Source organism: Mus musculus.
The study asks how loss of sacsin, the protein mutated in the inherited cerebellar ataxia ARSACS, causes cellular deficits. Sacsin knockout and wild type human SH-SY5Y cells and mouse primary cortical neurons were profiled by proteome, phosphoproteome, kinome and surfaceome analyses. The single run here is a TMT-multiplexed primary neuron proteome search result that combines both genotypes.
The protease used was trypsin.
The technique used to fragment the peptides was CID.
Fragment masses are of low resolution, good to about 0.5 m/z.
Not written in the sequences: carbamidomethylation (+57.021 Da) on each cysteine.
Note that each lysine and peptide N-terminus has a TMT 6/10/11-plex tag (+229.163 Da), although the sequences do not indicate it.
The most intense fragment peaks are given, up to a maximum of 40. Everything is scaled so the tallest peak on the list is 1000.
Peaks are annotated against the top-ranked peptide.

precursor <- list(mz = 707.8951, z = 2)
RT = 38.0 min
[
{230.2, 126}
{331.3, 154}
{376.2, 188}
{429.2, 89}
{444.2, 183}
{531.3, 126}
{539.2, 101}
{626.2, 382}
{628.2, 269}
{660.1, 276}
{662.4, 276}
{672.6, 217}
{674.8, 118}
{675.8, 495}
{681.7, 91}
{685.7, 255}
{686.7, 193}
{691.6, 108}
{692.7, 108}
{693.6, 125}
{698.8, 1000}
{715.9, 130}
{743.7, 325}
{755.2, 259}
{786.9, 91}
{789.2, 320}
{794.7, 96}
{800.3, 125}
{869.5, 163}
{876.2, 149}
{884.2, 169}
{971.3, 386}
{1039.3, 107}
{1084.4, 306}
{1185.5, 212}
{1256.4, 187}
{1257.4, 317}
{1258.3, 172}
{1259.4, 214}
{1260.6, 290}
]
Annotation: y1 at 376.2, y2 at 539.2, y3 at 626.2, y4 at 755.2, y5 at 884.2, y6 at 971.3, y7 at 1084.4, b1 at 331.3, b2 at 444.2, b3 at 531.3, b4 at 660.1, b5 at 789.2, b6 at 876.2, b7 at 1039.3, p-H2O 2+ at 698.8
First choice: TLSEESYK (secure, 99%)
Molecular formula: C57[13C]8H105N11[15N]2O21
Explained intensity: 46%
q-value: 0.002
Precursor neutral mass: 1413.776 Da
Cleavage: one end was not made by the enzyme
Order taken from the database: none